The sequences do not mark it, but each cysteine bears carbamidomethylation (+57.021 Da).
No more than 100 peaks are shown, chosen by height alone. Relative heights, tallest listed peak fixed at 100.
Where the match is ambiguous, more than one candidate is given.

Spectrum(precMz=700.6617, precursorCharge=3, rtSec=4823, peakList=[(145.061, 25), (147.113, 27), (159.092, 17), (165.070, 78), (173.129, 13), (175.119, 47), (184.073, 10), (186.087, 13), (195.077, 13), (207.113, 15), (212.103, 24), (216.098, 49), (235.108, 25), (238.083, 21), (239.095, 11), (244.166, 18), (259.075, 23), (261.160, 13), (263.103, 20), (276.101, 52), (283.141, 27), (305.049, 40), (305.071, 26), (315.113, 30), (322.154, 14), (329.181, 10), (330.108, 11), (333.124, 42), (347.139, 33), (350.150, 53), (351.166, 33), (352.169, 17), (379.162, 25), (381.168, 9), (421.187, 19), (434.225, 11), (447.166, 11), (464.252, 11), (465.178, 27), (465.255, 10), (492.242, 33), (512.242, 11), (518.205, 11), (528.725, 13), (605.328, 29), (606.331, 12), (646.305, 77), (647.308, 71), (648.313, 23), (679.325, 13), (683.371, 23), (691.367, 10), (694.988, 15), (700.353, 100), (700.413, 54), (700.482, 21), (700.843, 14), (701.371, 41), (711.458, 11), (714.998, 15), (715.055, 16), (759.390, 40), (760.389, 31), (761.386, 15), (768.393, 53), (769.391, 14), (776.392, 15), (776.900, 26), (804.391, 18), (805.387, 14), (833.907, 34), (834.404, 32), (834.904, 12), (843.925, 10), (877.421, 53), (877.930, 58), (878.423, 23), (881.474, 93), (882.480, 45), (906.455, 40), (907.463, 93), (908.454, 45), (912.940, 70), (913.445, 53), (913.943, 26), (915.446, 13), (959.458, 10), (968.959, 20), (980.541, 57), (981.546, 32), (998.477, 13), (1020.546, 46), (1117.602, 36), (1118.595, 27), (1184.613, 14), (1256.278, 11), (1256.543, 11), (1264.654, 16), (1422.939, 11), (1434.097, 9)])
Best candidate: M[+15.9949]QASN[+0.9840]GETFHVLYLTTDR, secure, 98%
Molecular formula: C90H138N24O32S | Calculated mass: 2098.9630 Da | Matched intensity: 36% | From protein: Semaphorin-7A (Sema7a, Q9QUR8) | Protein positions: 414-431 | Organism: Mus musculus | Precursor neutral mass: 2098.963 Da
Fragment ions: 175.119 y1, 492.242 y4, 605.328 y5, 768.393 y6, 881.474 y7, 980.541 y8, 1117.602 y9, 776.392 y13++, 833.907 y14++, 877.421 y15++, 912.940 y16++, 276.101 b2, 347.139 b3, 212.103 b2-CH4SO, 259.075 b2-NH3, 283.141 b3-CH4SO, 330.108 b3-NH3, 679.325 precursor-CH4SO+++, 694.988 precursor-NH3+++, 606.331 y5 13C, 769.391 y6 13C, 776.900 y13++ 13C, 834.404 y14++ 13C, 834.904 y14++ 13C2, 877.930 y15++ 13C, 882.480 y7 13C, 913.445 y16++ 13C, 913.943 y16++ 13C2, 981.546 y8 13C

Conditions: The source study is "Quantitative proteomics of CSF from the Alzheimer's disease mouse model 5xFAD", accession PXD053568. The origin of the sample is Mus musculus. Experimental condition: material: cerebrospinal fluid. enzyme=trypsin. How were the spectra acquired? On Q Exactive HF, using HCD.